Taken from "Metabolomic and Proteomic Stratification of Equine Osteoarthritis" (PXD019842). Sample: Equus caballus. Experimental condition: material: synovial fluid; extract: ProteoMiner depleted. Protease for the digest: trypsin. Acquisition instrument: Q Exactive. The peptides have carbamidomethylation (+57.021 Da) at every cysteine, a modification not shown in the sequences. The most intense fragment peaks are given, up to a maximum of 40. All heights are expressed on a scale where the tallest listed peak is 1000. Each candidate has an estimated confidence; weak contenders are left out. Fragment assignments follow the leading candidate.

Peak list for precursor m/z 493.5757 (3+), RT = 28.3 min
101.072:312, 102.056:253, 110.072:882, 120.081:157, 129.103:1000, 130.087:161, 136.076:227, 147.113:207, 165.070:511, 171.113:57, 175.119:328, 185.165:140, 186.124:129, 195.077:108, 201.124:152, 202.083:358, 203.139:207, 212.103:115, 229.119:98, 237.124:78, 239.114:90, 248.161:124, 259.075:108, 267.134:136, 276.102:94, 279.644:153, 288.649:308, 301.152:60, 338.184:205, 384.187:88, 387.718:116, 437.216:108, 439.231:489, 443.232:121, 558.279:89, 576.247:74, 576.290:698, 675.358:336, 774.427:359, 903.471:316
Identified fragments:
101.072  immonium Q
102.056  immonium E
110.072  immonium H
136.076  immonium Y
175.119  y1
201.124  internal VE-CO
202.083  internal SN
212.103  b2-CH4SO
229.119  internal VE
239.114  internal HT
259.075  b2-NH3
276.102  b2
279.644  y4-H2O++
288.649  y4++
301.152  internal SNV
338.184  y2
387.718  y6++
439.231  y3
443.232  y7-H2O++
558.279  y4-H2O
576.247  b5
576.290  y4
675.358  y5
774.427  y6
903.471  y7
Top candidate: M[Oxidation]QSNVEVVHTYR
Estimated probability: 0.99
Chemical formula: C62H99N19O21S; Mass error: +4.7 ppm; Bonds covered: 8 of 11; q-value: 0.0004; Protein match: N-myc downstream regulated 1 (NDRG1, A0A9L0S6M1); Organism: Equus caballus; Observed mass: 1477.705 Da; Peptide ends: one end was not made by the enzyme